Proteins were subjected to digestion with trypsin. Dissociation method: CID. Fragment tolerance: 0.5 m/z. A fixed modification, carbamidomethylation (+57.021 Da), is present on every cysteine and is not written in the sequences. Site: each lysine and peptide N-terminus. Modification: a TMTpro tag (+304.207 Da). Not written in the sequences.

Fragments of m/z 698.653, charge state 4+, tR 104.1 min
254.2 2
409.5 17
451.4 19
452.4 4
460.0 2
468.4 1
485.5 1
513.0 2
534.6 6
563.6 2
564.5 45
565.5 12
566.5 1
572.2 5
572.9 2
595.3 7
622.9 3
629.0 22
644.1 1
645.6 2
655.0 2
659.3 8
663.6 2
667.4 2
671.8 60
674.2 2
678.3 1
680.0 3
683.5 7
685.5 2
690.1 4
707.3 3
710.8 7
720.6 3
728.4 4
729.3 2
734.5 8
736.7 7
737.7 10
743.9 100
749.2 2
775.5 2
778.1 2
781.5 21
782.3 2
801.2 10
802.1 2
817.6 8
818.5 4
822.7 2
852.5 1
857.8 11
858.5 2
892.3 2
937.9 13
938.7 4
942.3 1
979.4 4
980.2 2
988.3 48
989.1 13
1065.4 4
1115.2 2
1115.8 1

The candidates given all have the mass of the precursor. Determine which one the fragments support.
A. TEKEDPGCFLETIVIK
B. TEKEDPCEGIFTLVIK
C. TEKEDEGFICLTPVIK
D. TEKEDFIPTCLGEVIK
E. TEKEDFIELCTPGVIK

E
Matching the b and y ions to the spectrum gives 6 for A, 7 for B, 4 for C, 6 for D and 14 for E.

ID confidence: 0.99
Interpreted peaks: [(409.5, "y5^2"), (451.4, "y1"), (452.4, "y1 M+1"), (460.0, "y6^2"), (564.5, "y2"), (565.5, "y2 M+1"), (663.6, "y3"), (680.0, "b6^2"), (720.6, "y4"), (736.7, "b7^2"), (801.2, "b8^2"), (817.6, "y5"), (818.5, "y5 M+1"), (857.8, "b9^2"), (937.9, "b10^2"), (988.3, "b11^2"), (1065.4, "b13^2")]